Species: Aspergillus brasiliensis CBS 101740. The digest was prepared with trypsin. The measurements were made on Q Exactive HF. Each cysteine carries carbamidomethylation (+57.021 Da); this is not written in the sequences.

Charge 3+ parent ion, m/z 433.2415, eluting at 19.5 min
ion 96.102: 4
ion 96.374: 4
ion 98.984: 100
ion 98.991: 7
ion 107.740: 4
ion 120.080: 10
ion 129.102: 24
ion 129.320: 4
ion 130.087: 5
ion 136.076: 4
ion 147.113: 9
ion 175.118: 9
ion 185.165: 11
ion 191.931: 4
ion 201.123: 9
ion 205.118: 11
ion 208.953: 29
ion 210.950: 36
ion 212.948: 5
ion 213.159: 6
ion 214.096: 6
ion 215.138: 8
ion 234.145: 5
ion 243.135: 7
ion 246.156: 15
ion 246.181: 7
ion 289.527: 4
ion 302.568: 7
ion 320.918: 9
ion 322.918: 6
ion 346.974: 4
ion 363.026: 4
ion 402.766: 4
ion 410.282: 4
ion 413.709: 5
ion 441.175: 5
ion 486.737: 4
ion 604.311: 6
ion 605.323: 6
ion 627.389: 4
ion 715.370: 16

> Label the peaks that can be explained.
175.118: y1 +R
246.156: y2 +A
715.370: y6
486.737: y8(2+) +EQ
213.159: b2 +VL
413.709: y7-NH3(2+)
185.165: a2

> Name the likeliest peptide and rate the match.
VLLEQPKEDAR [98%]

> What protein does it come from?
Protein transport protein SEC23 (ASPBRDRAFT_118387, A0A1L9UTT4), residues 686 to 696.